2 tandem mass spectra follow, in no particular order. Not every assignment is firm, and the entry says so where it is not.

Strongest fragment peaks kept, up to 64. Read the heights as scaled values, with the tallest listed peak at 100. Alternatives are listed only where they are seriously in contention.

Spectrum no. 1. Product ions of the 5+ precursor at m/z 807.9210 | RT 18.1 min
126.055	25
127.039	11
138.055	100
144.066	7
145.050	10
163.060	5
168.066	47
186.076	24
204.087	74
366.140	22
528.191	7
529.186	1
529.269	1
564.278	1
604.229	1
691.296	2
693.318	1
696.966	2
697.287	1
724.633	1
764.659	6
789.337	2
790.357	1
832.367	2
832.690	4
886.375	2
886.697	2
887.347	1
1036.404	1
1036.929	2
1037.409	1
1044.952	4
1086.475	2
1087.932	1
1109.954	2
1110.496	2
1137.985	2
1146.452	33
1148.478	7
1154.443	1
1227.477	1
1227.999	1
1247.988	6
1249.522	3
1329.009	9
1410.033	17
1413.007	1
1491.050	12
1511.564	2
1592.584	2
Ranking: unknown

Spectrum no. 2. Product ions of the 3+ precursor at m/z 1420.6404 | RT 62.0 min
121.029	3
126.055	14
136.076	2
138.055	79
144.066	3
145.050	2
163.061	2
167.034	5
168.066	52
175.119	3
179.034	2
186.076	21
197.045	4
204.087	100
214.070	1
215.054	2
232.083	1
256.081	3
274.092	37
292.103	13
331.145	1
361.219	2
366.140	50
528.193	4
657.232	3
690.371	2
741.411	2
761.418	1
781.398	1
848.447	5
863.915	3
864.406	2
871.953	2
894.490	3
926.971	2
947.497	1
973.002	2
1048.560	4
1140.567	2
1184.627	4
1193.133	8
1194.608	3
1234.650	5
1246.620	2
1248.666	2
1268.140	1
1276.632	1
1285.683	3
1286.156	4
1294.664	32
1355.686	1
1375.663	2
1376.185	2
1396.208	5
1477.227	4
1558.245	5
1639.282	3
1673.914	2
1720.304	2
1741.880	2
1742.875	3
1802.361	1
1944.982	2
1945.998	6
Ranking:
* GC(cam)LLLSHLN(HexNAc3Hex6NeuAc1)ETVTVSASLESVR as its M+2 isotope: very likely
Modifications: carbamidomethylation on C2 and an N-glycan of composition HexNAc3Hex6NeuAc1 on N9
Calculated mass: 4256.8874 Da
Matched intensity: 82%
Stretches of unproven order: G1-L3, L4-S6, N9-E10, T11-V12, S17-E19, S20-V21
Ion assignments: ox HexNAc fragment (138.06) | ox HexNAc fragment (144.07) | ox HexNAc-2H2O (168.07) | y1 (175.12) | ox HexNAc-H2O (186.08) | ox HexNAc (204.09) | ox NeuAc-H2O (274.09) | ox NeuAc (292.10) | b3 (331.15) | y3 (361.22) | ox HexHexNAc (366.14) | ox Hex2HexNAc (528.19) | ox HexHexNAcNeuAc (657.23) | y6 (690.37) | y7 (761.42) | b7 (781.40) | y8 (848.45) | b8 (894.49) | y9 (947.50) | y10 (1048.56) | Y0 2+ (1193.13) | y12 (1248.67) | Y1 2+ (1294.66) | Y2 2+ (1396.21) | Y3 2+ (1477.23) | Y4 2+ (1558.25) | Y5 2+ (1639.28) | y16 (1741.88) | y16 M+1 (1742.88)

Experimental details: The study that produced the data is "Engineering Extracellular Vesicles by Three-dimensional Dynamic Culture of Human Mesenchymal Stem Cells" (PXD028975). The sample was sourced from Homo sapiens. Experimental condition: strain: primary bone marrow mesenchymal stem cells; material: extracellular vesicles from conditioned medium; treatment: 3D dynamic aggregate culture; medium: alpha-MEM with 10% EV-depleted fetal bovine serum; extract: PEG precipitation, S-trap digest, high pH reversed-phase fractionation. Enzymatic digestion was performed using trypsin. Mass spectrometer: Q Exactive HF.